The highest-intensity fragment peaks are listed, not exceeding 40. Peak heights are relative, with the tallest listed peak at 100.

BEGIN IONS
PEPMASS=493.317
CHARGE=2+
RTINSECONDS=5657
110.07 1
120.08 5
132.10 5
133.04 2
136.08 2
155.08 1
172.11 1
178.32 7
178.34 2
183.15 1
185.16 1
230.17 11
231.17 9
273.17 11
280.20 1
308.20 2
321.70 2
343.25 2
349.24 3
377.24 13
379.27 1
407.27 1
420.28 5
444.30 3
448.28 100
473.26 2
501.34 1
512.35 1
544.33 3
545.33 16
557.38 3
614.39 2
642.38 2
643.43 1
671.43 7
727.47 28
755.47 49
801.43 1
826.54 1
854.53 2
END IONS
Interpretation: (tmt)-FAPPLVI
Est. probability: 0.99
Monoisotopic mass: 984.6211 Da
Explained intensity: 81%
Bonds covered: 6 of 6
Taxon: Homo sapiens
Neutral mass: 984.619 Da
Specificity: one end was not made by the enzyme
Stretches of unproven order: none
Peak annotations:
132.10: y1
231.17: y2
377.24: b1
448.28: b2
545.33: b3
642.38: b4
755.47: b5
854.53: b6
349.24: a1
420.28: a2
614.39: a4
727.47: a5
826.54: a6
308.20: internal-PPL
407.27: internal-PPLV
120.08: F immonium
230.17: tag ion

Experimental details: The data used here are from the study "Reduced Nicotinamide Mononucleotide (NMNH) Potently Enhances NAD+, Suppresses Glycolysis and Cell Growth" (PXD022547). This one is from Homo sapiens. Sample conditions: material: cultured cells. The peptides result from digestion with trypsin. Acquisition: HCD on Orbitrap Fusion Lumos.